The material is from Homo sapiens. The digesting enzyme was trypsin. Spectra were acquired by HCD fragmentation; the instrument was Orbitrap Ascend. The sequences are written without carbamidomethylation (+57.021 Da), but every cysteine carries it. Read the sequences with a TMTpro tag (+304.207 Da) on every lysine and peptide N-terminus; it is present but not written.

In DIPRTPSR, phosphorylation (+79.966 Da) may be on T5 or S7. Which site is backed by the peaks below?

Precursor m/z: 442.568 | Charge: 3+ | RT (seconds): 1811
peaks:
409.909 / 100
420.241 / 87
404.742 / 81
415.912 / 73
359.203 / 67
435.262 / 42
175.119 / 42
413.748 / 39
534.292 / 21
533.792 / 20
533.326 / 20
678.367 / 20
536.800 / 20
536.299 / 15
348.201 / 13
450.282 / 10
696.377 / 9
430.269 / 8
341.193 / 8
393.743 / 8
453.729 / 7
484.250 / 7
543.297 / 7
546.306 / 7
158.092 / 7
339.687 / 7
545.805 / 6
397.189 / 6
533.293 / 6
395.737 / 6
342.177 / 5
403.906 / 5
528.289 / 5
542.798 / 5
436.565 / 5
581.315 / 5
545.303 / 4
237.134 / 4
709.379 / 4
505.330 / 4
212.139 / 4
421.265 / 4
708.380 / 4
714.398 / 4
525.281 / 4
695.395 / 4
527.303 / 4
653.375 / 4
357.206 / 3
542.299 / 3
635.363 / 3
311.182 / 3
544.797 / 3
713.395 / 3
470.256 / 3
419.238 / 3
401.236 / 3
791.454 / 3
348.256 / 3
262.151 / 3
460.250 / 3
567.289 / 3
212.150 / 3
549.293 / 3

Evidence: y2 at 262.151, y3 at 359.203 and b5 2+ at 484.250. Fits T5. Does not fit S7. Answer: T5 (DIPRT[Phospho]PSR).

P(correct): 0.99
Interpreted peaks: 175.119 -> y1 +R | 262.151 -> y2 +S | 359.203 -> y3 +P | 397.189 -> y6 2+ +PRT[Phospho] | 453.729 -> y7 2+ +I | 420.241 -> b1 +D | 533.326 -> b2 +I | 393.743 -> b4 2+ +PR | 484.250 -> b5 2+ +T[Phospho] | 158.092 -> y1-NH3 | 341.193 -> y3-H2O | 342.177 -> y3-NH3 | 695.395 -> y6-H3PO4 | 348.201 -> y6-H3PO4 2+ | 404.742 -> y7-H3PO4 2+ | 435.262 -> b5-H3PO4 2+ | 527.303 -> b7-H3PO4 2+ | 567.289 -> b7-H2O 2+ | 505.330 -> a2 | 409.909 -> precursor-H3PO4 3+ | 436.565 -> precursor-H2O 3+